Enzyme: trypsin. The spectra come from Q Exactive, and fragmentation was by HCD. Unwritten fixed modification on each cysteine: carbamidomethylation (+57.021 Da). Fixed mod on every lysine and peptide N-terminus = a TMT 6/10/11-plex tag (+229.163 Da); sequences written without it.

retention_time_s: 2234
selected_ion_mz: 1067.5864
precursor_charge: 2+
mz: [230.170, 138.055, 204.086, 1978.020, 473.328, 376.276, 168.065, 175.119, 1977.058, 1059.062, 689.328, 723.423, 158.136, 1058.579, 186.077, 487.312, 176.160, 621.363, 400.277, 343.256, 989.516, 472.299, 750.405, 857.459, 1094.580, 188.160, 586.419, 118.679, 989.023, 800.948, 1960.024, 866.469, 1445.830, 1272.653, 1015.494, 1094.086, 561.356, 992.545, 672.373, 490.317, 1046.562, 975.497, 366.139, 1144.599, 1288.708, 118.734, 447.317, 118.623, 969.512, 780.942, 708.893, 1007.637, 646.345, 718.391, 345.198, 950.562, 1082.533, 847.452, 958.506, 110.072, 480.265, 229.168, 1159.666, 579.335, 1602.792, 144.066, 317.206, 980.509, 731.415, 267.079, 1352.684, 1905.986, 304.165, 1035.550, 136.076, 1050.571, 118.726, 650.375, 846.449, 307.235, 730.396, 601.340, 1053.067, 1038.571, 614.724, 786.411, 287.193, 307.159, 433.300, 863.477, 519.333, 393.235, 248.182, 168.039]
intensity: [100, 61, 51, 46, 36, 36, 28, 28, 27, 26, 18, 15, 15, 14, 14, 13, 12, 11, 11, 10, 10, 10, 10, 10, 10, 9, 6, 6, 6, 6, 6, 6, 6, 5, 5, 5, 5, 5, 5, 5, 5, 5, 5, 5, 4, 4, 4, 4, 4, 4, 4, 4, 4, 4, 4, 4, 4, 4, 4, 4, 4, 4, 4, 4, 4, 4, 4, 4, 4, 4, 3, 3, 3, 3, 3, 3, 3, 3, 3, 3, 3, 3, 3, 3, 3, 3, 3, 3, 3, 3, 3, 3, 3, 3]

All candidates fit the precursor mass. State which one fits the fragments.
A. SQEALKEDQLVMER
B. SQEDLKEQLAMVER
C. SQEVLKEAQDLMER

B (SQEDLKEQLAMVER).

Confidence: 0.99
Ions assigned:
y1 175.12
cleaved tag 230.17
y2 304.17
b1 317.21
b4 689.33
b8^2 708.89
y6 718.39
y10^2 723.42
y11^2 780.94
b10^2 800.95
y7 846.45
b11-H2O^2 857.46
b11^2 866.47
y8 975.50
b13^2 980.51
parent-H2O^2 1058.58
parent-NH3^2 1059.06
b6 1159.67
b7 1288.71
y10 1445.83
b13 1960.02